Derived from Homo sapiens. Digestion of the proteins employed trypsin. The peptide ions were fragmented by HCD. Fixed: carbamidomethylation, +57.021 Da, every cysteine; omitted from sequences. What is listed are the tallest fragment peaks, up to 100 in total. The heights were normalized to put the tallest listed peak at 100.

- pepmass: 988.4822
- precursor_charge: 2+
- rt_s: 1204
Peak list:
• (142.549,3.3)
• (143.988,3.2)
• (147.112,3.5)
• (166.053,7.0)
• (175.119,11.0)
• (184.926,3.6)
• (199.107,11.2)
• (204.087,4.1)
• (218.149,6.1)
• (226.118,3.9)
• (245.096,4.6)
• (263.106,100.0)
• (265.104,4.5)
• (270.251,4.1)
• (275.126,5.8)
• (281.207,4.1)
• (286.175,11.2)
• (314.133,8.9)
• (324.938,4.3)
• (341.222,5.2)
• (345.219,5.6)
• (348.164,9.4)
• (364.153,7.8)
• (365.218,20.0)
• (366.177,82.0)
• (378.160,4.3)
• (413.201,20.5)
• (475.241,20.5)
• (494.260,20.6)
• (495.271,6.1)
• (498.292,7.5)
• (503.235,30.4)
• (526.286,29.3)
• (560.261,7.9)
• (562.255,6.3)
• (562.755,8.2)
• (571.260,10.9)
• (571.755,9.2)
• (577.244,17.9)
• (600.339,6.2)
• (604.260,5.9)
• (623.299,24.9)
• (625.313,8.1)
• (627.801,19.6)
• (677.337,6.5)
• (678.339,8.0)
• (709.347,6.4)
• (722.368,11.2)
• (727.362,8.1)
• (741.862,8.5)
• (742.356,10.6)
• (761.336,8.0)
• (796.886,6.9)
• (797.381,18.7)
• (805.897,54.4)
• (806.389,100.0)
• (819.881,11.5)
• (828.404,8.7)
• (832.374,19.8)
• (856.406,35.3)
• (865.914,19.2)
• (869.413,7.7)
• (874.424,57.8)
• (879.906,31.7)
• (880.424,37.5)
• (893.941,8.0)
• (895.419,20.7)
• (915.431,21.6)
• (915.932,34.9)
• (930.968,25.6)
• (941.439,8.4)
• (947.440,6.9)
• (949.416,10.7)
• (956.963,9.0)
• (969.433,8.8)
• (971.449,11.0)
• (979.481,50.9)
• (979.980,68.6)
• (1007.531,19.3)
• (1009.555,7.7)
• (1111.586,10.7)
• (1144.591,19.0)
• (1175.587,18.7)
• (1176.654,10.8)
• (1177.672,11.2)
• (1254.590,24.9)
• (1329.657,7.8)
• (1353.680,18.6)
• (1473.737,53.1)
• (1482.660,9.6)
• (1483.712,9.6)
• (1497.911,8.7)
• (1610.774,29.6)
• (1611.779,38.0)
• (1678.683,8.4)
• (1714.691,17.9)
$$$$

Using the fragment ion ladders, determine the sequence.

Precursor m/z 988.4822 at 2+ works out to 1974.950 Da neutral mass.

y-ion series, C-terminus onward, starting at 19.018 (water plus a proton):
y1 147.112: +128.094 = K
y2 218.149: +71.037 = A
y3 365.218: +147.069 = F
y4 494.260: +129.042 = E
y5 623.299: +129.039 = E
y6 722.368: +99.069 = V
y ion 1007.531: +285.163 = possibly E + R, or V + W (order not shown)
y ion 1144.591: +137.060 = H
y ion 1329.657: +185.066 = possibly A + N, or G + Q (order not shown)
y ion 1610.774: +281.117 = a gap, not read here
MH+ exceeds the last y ion by 365.18, corresponding to a gap, not read here

Reading from the N-terminal end, the b series starts at a proton (1.007):
b ion 366.177: +365.170 = a gap, not read here
b ion 503.235: +137.058 = H
b ion 560.261: +57.026 = G
b ion 761.336: +201.075 = possibly N + S (order not shown)
b ion 832.374: +71.038 = A
b ion 969.433: +137.059 = H
b ion 1254.590: +285.157 = possibly E + R, or V + W (order not shown)

Given the precursor mass, the b ion at 560.261 and the y ion at 1329.657 break bonds that are 87.05 apart: S
Given the precursor mass, the b ion at 761.336 and the y ion at 1329.657 break bonds that are 114.03 apart: N

Sequence with mass gaps: <365.170>HGSNAH<285.157>VEEFAK.

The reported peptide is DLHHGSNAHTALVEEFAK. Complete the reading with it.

365.170: DLH, 365.170 by calculation
285.157: TAL, 285.169 by calculation
The whole peptide comes to 1974.955 Da, against 1974.950 measured.

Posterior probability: 99%
Fragment ions:
b15^2	806.389
b3	366.177
prec-17^2	979.980
y16^2	874.424
y15^2	805.897
y14	1473.737
prec-18^2	979.481
b15	1611.779
b17^2 13C	915.932
b16^2	879.906
b4	503.235
y15	1610.774
y17^2	930.968
y5	623.299
b12	1254.590
b17^2	915.431
y4	494.260
a4	475.241
y3	365.218
b8	832.374
b12^2	627.801
y9	1007.531
y16-17^2	865.914
y10	1144.591
b15-18^2	797.381
b13	1353.680
internal TAL	286.175
y6	722.368
b11^2	571.260
b3-18	348.164
b9	969.433
b14^2	741.862
b11-17^2	562.755
b7	761.336
b5	560.261
y12	1329.657
y15-18^2	796.886
b13^2	677.337
b11-18^2	562.255
y9-18^2	495.271
y2	218.149
internal HH	275.126
y1	147.112